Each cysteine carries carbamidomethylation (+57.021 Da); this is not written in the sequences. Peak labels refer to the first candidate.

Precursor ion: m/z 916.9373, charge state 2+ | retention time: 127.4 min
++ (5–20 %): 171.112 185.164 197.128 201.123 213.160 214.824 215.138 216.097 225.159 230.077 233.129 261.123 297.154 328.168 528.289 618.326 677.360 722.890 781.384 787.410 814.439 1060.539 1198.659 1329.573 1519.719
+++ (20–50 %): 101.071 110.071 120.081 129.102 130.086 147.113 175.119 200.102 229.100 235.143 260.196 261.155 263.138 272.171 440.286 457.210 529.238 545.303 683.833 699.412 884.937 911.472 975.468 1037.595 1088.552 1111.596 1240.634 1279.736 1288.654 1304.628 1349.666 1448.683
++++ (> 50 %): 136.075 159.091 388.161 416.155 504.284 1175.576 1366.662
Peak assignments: imm(H) (110.071); y(1)-H2O (129.102); y(1)-NH3 (130.086); imm(Y) (136.075); y(1) (147.113); imm(W) (159.091); b(3) (230.077); y(2) (260.196); a(4) (388.161); b(4) (416.155); y(4)-CH4SO (440.286); y(4) (504.284); b(5) (529.238); y(5) (618.326); y(6) (781.384); precursor-CH4SO(2+) (884.937); y(8)-CH4SO (911.472); y(8) (975.468); y(9) (1088.552); y(10) (1175.576); y(11)-CH4SO (1240.634); y(11) (1304.628); b(12) (1329.573)
Top hit: DGGWIESIGHYNPM[Oxidation]IK [0.99]
Modified residues: oxidation on M14
Calculated mass: 1831.8563 Da
Explained intensity: 50%
Precursor neutral mass: 1831.860 Da
Residues whose order the peaks leave open: D1-G3, G9-H10, P13-M14

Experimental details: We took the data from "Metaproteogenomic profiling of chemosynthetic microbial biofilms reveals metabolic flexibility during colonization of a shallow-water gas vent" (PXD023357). Proteins extracted in Laemmli buffer with DTT, sonication, 95 °C, then urea; SDS-PAGE in-gel tryptic digest; label-free nanoLC-MS/MS on C18 with Q Exactive HF, data-dependent top-20 HCD; X!Tandem search against metagenomes. Sample conditions: organism: microbial mat metagenome (Epsilon- and Gammaproteobacteria); material: filamentous microbial biofilm; setting: shallow-water marine gas vent, about 3 m depth; extract: total protein, Laemmli buffer and urea, in-gel trypsin digest; method: label-free nanoLC-MS/MS, C18, Q Exactive HF, data-dependent acquisition. Digestion was done with trypsin.